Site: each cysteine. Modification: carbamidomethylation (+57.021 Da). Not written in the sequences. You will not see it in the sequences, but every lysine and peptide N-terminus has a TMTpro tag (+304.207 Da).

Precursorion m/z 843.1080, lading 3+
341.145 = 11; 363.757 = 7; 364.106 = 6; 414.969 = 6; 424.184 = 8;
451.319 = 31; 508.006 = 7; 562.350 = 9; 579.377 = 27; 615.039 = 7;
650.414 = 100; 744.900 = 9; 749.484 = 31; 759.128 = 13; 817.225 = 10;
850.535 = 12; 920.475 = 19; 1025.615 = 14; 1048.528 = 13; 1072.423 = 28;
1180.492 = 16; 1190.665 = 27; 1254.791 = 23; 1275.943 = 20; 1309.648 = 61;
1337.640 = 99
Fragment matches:
341.15: internal PEN
451.32: y1
562.35: y2-NH3
579.38: y2
650.41: y3
749.48: y4
850.54: y5
920.48: b5
1048.53: b6
1190.67: y8
1309.65: a9
1337.64: b9
Best match: ERNTDQASMPENTVAQK
Confidence in the match: almost certain
Modified residues: only the fixed ones
Chemical formula: C92[13C]14H177N27[15N]4O37S
Calculated mass: 2526.2993 Da
Cleavages seen: 8 of 16
From protein: Myosin-10 (MYH10, P35580)
Position in protein: 364-380
Observed mass: 2526.302 Da
Order not fixed by the main ion series: E1-D5, A7-M9, P10-N12

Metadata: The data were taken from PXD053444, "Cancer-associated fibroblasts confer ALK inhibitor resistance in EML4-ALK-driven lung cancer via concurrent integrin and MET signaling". Sample species: Homo sapiens. Sample conditions: run type: fraction series; extract: whole proteome (no phospho-enrichment); tmt channels: vehicle (DMSO) or ALK inhibitor (AL1), monoculture or coculture with fibroblasts, 4 replicates each; fraction: 07. Proteolytic enzyme: trypsin. Source instrument: Q Exactive.